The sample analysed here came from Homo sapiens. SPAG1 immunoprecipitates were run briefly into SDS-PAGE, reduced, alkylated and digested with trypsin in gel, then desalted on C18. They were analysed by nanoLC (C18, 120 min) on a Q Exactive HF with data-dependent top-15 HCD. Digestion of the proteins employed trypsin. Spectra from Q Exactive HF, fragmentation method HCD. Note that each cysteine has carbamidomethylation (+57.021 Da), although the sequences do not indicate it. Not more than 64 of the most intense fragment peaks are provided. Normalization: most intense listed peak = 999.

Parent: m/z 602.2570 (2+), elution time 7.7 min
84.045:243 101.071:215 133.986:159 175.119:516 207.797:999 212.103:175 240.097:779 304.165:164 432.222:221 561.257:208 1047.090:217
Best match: (-17.03)-QQQQM(+15.99)EQER - high, 99%
Chemical formula: C46H74N16O20S; Calculated mass: 1202.4986 Da; Precursor error: +0.7 ppm; Share of listed intensity explained: 65%; Cleavages seen: 5 of 8; From protein: Plectin (PLEC, Q15149); Location: 2674-2682; Organism: Homo sapiens; Neutral mass: 1202.499 Da; Order not shown by the fragments: Q1-Q2, Q3-M5
Annotated peaks:
84.045 243 a1
101.071 215 Imm-Q
133.986 159 none
175.119 516 y1
207.797 999 none
212.103 175 a2
240.097 779 b2
304.165 164 y2
432.222 221 y3
561.257 208 y4
1047.090 217 none